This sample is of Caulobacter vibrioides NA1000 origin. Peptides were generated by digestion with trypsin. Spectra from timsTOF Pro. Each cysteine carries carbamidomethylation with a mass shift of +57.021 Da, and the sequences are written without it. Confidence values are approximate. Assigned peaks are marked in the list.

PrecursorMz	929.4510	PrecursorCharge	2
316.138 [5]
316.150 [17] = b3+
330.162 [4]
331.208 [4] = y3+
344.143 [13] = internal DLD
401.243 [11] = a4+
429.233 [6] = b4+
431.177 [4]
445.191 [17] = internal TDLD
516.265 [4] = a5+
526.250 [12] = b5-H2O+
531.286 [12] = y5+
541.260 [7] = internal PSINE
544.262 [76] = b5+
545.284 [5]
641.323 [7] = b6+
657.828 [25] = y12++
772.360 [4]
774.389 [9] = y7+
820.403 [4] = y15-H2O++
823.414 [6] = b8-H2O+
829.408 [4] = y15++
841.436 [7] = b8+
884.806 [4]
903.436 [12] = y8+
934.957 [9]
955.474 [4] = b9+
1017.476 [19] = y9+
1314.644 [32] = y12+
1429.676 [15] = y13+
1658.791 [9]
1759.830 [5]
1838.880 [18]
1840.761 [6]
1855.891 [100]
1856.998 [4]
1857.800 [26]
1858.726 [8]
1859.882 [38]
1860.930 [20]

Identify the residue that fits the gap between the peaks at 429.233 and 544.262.
The peaks are 115.029 apart, matching aspartate (D) with residue mass 115.027.

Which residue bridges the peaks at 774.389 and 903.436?
Gap: 129.047 | Match: glutamate (E) | Residue mass: 129.043

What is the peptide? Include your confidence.
1) VTDLDPSINEGWEAGVR | 99%

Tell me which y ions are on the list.
y3, y5, y7, y8, y9, y12, y13 and y15.